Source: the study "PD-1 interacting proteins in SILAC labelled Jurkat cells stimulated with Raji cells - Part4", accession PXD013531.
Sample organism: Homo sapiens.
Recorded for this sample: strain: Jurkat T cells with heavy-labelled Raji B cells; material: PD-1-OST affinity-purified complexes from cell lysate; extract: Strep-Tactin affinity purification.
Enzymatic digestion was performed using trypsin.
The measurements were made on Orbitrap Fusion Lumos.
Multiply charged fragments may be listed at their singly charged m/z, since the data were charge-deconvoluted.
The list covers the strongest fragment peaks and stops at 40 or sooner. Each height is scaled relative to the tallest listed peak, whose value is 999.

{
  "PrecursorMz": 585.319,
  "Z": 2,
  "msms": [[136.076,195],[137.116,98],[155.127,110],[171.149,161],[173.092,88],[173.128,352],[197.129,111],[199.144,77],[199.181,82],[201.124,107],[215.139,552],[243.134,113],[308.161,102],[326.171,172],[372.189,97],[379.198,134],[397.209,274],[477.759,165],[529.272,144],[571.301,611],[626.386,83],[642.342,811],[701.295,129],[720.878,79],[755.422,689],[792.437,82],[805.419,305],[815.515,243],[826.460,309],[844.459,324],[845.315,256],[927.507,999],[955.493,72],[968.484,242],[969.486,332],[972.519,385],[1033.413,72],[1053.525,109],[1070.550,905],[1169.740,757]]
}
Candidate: EITALAPSTMK[Label:13C(6)15N(2)] - near certain
Modified residues: a heavy SILAC label on K11 | Molecular formula: C44[13C]6H88N10[15N]2O17S | Calculated mass: 1168.6253 Da | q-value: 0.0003 | Measured neutral mass: 1168.623 Da
Assigned peaks: 137.12 -> y1-H2O, 155.13 -> y1, 173.09 -> internal TA, 215.14 -> a2, 243.13 -> b2, 326.17 -> b3-H2O, 397.21 -> b4-H2O, 571.30 -> y5, 642.34 -> y6, 755.42 -> y7, 826.46 -> y8, 927.51 -> y9